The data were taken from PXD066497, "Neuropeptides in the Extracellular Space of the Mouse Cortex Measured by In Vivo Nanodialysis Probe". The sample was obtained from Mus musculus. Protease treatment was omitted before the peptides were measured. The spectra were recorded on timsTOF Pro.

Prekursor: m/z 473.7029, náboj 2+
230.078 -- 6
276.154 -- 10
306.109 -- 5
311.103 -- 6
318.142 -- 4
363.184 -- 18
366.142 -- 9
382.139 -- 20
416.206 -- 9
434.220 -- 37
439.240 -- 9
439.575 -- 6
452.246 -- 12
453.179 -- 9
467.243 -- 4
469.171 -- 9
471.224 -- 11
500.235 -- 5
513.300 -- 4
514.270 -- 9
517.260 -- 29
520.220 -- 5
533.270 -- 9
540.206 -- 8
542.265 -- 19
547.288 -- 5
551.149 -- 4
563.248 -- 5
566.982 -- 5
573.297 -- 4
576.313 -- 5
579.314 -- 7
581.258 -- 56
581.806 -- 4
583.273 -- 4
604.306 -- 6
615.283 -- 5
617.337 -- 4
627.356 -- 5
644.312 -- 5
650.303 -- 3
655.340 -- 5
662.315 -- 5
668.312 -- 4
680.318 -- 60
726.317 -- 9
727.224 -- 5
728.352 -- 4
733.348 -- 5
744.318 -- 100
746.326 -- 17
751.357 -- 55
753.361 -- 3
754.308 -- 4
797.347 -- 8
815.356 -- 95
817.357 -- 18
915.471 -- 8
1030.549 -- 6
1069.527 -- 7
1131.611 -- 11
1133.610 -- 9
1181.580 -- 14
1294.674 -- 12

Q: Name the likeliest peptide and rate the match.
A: MAYM(ox)ASKE (confident, 99%)

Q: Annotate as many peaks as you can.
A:
y2 276.154
internal-M(ox)AS 306.109
internal-YM(ox) 311.103
y3 363.184
b3 366.142
internal-AYM(ox) 382.139
y4-H2O 416.206
y4 434.220
internal-AYM(ox)A 453.179
internal-YM(ox)AS 469.171
y5-CH4SO 517.260
b5-CH4SO 520.220
y5-H2O 563.248
y5 581.258
y6-CH4SO 680.318
y6-H2O 726.317
y6 744.318
y7-CH4SO 751.357
y7-H2O 797.347
y7 815.356

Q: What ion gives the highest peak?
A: m/z 744.318 is labelled y6, which refers to the last 6 residues (YMASKE), charge 1+.